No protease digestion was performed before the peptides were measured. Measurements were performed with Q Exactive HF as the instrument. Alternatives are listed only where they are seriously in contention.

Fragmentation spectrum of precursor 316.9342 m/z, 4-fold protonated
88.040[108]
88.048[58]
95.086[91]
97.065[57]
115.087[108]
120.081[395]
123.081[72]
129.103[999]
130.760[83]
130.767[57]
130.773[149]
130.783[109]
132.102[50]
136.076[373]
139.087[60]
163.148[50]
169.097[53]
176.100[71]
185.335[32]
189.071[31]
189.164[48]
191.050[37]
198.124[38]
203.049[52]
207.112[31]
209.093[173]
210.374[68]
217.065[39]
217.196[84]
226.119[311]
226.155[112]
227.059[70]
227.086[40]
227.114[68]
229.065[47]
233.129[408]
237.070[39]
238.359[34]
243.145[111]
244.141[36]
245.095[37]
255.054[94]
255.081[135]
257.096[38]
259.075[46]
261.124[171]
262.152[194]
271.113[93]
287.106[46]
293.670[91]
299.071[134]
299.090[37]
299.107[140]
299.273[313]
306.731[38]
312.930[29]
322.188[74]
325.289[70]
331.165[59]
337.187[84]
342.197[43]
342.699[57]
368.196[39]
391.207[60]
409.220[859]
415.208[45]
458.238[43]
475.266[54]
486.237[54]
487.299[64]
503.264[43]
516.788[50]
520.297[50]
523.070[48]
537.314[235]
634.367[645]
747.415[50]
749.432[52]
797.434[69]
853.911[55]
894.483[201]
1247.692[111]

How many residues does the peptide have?
It has 10 residues.

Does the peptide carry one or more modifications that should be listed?
None to report.

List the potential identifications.
KNKPYPKSRF (prob. 0.99)

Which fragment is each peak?
120.081 immonium F, 136.076 immonium Y, 226.119 b2-NH3, 243.145 b2, 322.188 y2, 391.207 y3-H2O, 409.220 y3, 503.264 int NKPY, 537.314 y4, 634.367 y5, 797.434 y6, 894.483 y7